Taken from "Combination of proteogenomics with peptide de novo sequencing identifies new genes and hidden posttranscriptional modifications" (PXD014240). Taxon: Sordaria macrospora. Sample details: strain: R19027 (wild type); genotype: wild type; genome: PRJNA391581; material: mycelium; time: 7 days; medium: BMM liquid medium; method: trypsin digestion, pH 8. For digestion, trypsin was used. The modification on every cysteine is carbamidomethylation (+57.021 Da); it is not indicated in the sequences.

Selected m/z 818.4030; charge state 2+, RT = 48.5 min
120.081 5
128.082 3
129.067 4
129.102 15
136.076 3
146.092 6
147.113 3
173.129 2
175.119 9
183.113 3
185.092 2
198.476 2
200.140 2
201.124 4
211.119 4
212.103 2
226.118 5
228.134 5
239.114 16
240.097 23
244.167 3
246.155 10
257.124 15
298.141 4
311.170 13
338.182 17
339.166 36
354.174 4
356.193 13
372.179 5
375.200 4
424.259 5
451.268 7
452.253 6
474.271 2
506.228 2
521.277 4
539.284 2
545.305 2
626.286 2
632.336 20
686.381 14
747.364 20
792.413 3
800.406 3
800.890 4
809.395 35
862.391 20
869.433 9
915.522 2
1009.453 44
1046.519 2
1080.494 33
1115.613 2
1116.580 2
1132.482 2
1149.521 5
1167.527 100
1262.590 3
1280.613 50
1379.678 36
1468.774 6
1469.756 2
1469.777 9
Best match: QQVISAFDDSAVEAR, near certain
Modified residues: none
Elemental formula: C69H110N20O26
Error: +0.9 ppm
Matched intensity: 78%
Cleavages seen: 13 of 14
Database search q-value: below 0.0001
From protein: Bilirubin oxidase (SMACR_07604, A0A8S9A408)
Residues the ladder does not order: none
Fragment ions:
| m/z | ion |
|---|---|
| 175.12 | y(1) |
| 246.16 | y(2) |
| 375.20 | y(3) |
| 474.27 | y(4) |
| 545.31 | y(5) |
| 632.34 | y(6) |
| 747.36 | y(7) |
| 862.39 | y(8) |
| 1009.45 | y(9) |
| 1080.49 | y(10) |
| 1167.53 | y(11) |
| 1280.61 | y(12) |
| 1379.68 | y(13) |
| 257.12 | b(2) |
| 356.19 | b(3) |
| 1149.52 | y(11)-H2O |
| 1262.59 | y(12)-H2O |
| 239.11 | b(2)-H2O |
| 240.10 | b(2)-NH3 |
| 338.18 | b(3)-H2O |
| 339.17 | b(3)-NH3 |
| 451.27 | b(4)-H2O |
| 452.25 | b(4)-NH3 |
| 539.28 | b(5)-NH3 |
| 809.40 | prec-H2O 2+ |
| 173.13 | internal IS-CO |
| 183.11 | internal IS-H2O |
| 200.14 | internal QV-CO |
| 201.12 | internal IS |
| 228.13 | internal QV |
| 120.08 | immonium F |